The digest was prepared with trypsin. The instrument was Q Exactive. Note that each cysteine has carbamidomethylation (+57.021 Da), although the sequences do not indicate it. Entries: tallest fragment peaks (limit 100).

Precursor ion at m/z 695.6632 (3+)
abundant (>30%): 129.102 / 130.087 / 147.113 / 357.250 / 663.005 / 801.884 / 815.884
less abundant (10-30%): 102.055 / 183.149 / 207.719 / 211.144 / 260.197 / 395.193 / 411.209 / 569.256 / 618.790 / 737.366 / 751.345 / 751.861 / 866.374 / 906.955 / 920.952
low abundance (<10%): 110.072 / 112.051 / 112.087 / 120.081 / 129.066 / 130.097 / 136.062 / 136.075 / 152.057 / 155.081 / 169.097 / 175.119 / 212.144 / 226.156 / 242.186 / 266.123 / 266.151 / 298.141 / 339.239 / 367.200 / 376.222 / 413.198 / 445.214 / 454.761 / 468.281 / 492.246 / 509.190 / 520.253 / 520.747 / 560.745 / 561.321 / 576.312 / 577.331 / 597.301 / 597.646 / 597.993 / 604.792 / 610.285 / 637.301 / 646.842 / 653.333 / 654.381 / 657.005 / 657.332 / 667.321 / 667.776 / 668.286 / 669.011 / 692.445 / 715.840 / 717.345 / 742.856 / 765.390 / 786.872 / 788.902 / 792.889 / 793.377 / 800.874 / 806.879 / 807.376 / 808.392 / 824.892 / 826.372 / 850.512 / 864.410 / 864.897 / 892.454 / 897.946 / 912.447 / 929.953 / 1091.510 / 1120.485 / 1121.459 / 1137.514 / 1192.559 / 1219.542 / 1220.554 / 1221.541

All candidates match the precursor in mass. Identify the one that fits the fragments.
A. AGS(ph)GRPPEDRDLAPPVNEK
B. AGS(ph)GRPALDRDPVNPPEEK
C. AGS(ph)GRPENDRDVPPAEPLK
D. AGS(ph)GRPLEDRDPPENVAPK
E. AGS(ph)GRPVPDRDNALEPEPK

AGS(ph)GRPENDRDVPPAEPLK, labeled C. Matched fragment ions of the b and y series: 4 for A, 4 for B, 11 for C, 4 for D and 4 for E.

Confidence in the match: very strong
Assigned peaks:
b16-H3PO4^2: 815.88
y3: 357.25
y1: 147.11
prec-H3PO4^3: 663.01
y1-NH3: 130.09
y1-H2O: 129.10
b8-H3PO4: 751.35
internal PL-CO: 183.15
b11-H3PO4^2: 569.26
b12-H3PO4^2: 618.79
internal PL: 211.14
internal PPAE: 395.19
y2: 260.20
b5-H3PO4: 411.21
b18-H3PO4^2: 920.95
Imm-E: 102.06
b9-H3PO4: 866.37
b13-H3PO4^2: 667.32
b12^2: 667.78
y4-H2O: 468.28
y7^2: 376.22
y14^2: 788.90
y10^2: 561.32
b17-H3PO4^2: 864.41
internal PAE: 298.14
internal PPA: 266.15
y3-H2O: 339.24
y6: 654.38
b7-H3PO4: 637.30
Imm-R-NH3: 112.09
y2-H2O: 242.19
b5: 509.19
b14-H3PO4^2: 715.84
internal PPAEP: 492.25
b11-H3PO4: 1137.51
y8: 850.51
internal PA: 169.10
b2: 129.07